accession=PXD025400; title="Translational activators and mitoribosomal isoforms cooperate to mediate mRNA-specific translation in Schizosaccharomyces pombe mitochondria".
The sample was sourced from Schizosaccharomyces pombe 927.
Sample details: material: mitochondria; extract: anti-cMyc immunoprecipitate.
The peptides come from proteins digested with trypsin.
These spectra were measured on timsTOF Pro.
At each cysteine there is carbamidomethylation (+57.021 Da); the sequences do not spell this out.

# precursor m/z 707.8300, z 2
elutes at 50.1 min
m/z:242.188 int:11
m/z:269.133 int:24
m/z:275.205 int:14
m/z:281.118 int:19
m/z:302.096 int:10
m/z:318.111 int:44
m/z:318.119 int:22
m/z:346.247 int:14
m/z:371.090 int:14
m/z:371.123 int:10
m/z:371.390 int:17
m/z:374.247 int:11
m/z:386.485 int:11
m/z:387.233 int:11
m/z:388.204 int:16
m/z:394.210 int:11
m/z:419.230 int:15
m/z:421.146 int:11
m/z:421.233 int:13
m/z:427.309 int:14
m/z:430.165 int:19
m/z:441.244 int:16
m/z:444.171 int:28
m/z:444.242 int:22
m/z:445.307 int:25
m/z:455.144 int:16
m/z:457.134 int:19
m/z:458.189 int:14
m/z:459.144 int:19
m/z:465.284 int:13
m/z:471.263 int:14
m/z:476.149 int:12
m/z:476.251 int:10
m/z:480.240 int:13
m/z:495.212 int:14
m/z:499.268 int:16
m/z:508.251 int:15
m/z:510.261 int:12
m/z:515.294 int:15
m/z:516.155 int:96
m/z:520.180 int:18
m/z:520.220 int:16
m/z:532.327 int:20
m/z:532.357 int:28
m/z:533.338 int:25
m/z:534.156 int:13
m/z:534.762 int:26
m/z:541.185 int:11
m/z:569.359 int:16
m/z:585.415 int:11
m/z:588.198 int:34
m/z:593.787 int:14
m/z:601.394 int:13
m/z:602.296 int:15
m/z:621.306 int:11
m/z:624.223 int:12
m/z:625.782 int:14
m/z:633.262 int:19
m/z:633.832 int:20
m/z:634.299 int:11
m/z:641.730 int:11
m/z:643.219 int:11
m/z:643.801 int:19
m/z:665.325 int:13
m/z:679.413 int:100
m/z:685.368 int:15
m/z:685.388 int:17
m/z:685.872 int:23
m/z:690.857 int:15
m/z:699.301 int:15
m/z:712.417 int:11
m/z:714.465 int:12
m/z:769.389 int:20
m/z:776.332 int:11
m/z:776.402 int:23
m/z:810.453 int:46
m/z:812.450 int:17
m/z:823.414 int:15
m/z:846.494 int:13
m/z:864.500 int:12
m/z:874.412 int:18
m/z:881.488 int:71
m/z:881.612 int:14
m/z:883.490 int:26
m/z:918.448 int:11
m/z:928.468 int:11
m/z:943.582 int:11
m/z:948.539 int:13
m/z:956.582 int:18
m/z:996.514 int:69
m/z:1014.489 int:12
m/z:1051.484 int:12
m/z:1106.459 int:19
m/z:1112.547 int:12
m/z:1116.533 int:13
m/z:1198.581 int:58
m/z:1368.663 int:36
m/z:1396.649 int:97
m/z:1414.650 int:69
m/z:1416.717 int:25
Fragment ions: 275.205 [y2 +KK] | 445.307 [y4 +GL] | 679.413 [y6 +FS] | 810.453 [y7 +M] | 881.488 [y8 +A] | 441.244 [y8(2+)] | 996.514 [y9 +D] | 1198.581 [y11 +SD] | 634.299 [y12-H2O(2+)] | 516.155 [b5-H2O] | 625.782 [b12-H2O(2+)] | 1414.650 [p] | 302.096 [internal-DDA] | 318.111 [internal-DAM]
Possible peptides: {"ESSDDAMFSGLKK": 0.99}
Modifications: none | Formula: C59H95N15O23S | Monoisotopic mass: 1413.6446 Da | Intensity explained: 31% | Bond coverage: 7 of 12 | Protein: Uncharacterized protein C458.02c (SPAC458.02c, Q9P3W6) | Precursor neutral mass: 1413.645 Da | Order taken from the database: E1-S2, S3-D4, F8-S9, G10-L11